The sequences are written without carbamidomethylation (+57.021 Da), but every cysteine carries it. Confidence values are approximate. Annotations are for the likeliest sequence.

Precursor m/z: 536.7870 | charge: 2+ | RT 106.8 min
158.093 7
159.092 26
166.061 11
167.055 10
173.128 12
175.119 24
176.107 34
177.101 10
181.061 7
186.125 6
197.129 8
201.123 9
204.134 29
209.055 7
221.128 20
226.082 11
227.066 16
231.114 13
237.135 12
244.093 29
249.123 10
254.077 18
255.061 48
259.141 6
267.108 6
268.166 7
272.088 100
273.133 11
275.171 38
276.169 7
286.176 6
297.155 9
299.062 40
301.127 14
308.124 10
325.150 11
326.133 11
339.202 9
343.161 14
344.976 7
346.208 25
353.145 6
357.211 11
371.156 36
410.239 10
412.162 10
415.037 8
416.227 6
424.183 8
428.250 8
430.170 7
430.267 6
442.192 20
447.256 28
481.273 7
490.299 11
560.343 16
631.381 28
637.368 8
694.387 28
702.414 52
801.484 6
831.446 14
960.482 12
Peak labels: 204.134 -> y2, 275.171 -> y3, 346.208 -> y4, 447.256 -> y5, 560.343 -> y6, 631.381 -> y7, 702.414 -> y8, 801.484 -> y9, 272.088 -> b2, 371.156 -> b3, 442.192 -> b4, 186.125 -> y2-H2O, 254.077 -> b2-H2O, 255.061 -> b2-NH3, 353.145 -> b3-H2O, 424.183 -> b4-H2O, 244.093 -> a2, 343.161 -> a3, 268.166 -> internal-ALT-H2O, 286.176 -> internal-ALT, 357.211 -> internal-AALT
Candidates, best first:
1) [Formyl]-NEVAALTAAGK [more likely than not]

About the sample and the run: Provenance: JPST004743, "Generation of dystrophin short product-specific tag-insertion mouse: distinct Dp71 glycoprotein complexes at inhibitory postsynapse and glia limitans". The biological material was derived from Mus musculus. Digest: trypsin. Precursors were fragmented using HCD; instrument: Q Exactive.